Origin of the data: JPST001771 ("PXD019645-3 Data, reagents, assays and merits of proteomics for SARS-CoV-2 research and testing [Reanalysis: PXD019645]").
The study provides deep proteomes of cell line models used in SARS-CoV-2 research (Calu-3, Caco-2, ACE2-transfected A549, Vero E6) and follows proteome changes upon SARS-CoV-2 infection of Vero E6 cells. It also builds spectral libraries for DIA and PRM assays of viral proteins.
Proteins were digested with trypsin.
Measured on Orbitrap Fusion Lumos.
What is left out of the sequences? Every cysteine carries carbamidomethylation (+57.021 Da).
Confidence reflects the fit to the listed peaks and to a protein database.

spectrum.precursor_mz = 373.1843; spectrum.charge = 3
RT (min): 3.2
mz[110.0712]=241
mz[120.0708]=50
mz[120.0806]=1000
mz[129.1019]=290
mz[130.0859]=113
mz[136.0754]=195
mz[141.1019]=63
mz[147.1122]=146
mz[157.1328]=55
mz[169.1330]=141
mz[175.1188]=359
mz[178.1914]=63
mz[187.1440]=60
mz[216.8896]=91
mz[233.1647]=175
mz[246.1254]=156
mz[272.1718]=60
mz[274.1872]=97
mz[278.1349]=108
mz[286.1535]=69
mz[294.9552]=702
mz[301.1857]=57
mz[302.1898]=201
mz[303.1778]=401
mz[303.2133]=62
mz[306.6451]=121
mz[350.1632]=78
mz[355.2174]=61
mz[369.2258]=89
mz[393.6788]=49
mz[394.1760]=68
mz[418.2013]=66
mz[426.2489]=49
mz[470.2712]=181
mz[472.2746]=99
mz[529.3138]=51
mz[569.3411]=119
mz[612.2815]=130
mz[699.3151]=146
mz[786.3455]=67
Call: FLASSGHDQR
Conf.: 99%
Modified residues: none
Molecular formula: C47H72N16O16
Calculated mass: 1116.5312 Da
Error: -0.1 ppm
Explained intensity: 48%
Backbone bonds with an ion: 7 of 9
Neutral mass: 1116.531 Da
Ion assignments: 110.0712 [H immonium] | 120.0806 [F immonium] | 175.1188 [y1] | 233.1647 [a2] | 278.1349 [y4++] | 286.1535 [y2-NH3] | 303.1778 [y2] | 306.6451 [y5++] | 350.1632 [y6++] | 393.6788 [y7++] | 418.2013 [y3] | 612.2815 [y5] | 699.3151 [y6] | 786.3455 [y7]